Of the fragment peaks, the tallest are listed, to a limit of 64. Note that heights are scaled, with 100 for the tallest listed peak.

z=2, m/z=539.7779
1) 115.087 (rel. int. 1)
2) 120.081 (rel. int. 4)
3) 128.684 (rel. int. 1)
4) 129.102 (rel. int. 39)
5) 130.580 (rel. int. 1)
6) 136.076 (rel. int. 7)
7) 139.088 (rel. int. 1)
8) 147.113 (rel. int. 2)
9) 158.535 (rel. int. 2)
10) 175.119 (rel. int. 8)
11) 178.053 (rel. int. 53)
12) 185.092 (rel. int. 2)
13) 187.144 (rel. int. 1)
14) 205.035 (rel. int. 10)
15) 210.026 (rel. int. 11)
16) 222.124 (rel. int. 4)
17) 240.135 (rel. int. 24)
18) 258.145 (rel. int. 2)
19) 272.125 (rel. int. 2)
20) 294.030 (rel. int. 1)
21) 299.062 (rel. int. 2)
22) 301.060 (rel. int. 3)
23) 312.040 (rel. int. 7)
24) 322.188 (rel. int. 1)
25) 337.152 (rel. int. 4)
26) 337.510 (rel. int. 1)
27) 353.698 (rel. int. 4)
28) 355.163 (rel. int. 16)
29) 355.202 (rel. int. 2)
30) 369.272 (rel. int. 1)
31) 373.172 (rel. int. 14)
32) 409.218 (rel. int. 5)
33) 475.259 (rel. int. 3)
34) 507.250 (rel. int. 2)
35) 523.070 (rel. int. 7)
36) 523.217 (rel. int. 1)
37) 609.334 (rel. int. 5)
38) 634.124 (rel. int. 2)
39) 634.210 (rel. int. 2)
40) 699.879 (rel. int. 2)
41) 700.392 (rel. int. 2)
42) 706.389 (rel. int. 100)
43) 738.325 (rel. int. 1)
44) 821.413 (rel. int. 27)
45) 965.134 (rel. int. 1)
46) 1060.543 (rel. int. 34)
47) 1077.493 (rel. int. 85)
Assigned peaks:
175.12 → y1 +R
322.19 → y2 +F
409.22 → y3 +S
609.33 → y5 +SL
706.39 → y6 +P
353.70 → y6^2+
821.41 → y7 +D
475.26 → y8^2+ +K
258.15 → b2 +EK
373.17 → b3 +D
240.14 → b2-H2O
355.16 → b3-H2O
185.09 → int(PS)
120.08 → Imm-F
Matches:
* EKDPSLSFR (very high)
Chemical formula: C47H75N13O16 | Calculated mass: 1077.5455 Da | Error: -3.9 ppm | Share of listed intensity explained: 42% | Cleavages seen: 7 of 8 | Residues whose order the peaks leave open: S5-L6

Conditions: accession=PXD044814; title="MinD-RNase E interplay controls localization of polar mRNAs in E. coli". organism=Escherichia coli. Sample details: strain: chi1488 (minicell-producing); material: minicells (cell poles); extract: anti-GFP pull-down of MS2-GFP-bound RNA, on-bead tryptic digest. Proteolysis was carried out with trypsin. For these measurements the instrument was Q Exactive Plus. Peaks come from MaxQuant's processed lists, in which most multiply charged fragments are given as 1+.